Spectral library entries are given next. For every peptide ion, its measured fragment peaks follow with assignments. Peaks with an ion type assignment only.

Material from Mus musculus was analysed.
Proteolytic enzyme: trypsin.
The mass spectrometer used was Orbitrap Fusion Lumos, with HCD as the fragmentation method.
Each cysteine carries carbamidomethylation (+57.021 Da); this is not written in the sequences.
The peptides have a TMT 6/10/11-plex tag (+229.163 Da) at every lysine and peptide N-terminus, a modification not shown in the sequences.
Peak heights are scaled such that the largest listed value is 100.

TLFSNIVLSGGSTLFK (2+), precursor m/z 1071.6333
230.170 97 whole tag
331.218 48 b1
376.276 94 y1
444.302 55 b2
523.344 29 y2
591.371 27 b3
636.428 23 y3
678.402 34 b4
737.474 17 y4
764.452 24 a5
792.445 100 b5
877.535 23 a6
905.529 76 b6
938.551 38 y7
1004.599 82 b7
1025.582 66 y8
1117.682 32 b8
1138.668 82 y9
1204.717 20 b9
1237.734 46 y10
Posterior probability: 99%

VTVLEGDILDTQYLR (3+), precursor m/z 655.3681
136.076 2 Imm-Y
158.092 2 y1-NH3
175.119 16 y1
201.123 6 internal TV
215.139 2 internal LE-CO
229.118 4 internal DI
230.114 6 internal TQ
230.170 9 whole tag
243.134 4 internal LE
249.160 3 internal YL-CO
271.177 4 y2-NH3
277.155 2 internal YL
284.088 7 internal EGD-H2O
288.203 4 y2
301.244 6 a1
302.099 4 internal EGD
327.130 4 internal DTQ-H2O
329.239 14 b1
345.141 4 internal DTQ
393.177 2 internal TQY
412.276 4 b2-H2O
415.183 2 internal LEGD
430.287 26 b2
434.240 5 y3-NH3
451.267 9 y3
501.360 10 a3
508.204 3 internal DTQY
511.344 7 b3-H2O
529.355 66 b3
562.298 3 y4-NH3
579.326 7 y4
614.444 4 a4
642.439 57 b4
680.373 46 y5
743.488 2 a5
771.482 19 b5
777.389 7 y6-H2O
795.400 55 y6
828.503 7 b6
890.472 4 y7-H2O
908.484 44 y7
925.519 5 b7-H2O
943.530 100 b7
1021.568 7 y8
1022.570 7 y8 13C
1056.614 7 b8
1057.617 8 b8 13C
1193.615 5 y10
Posterior probability: 99%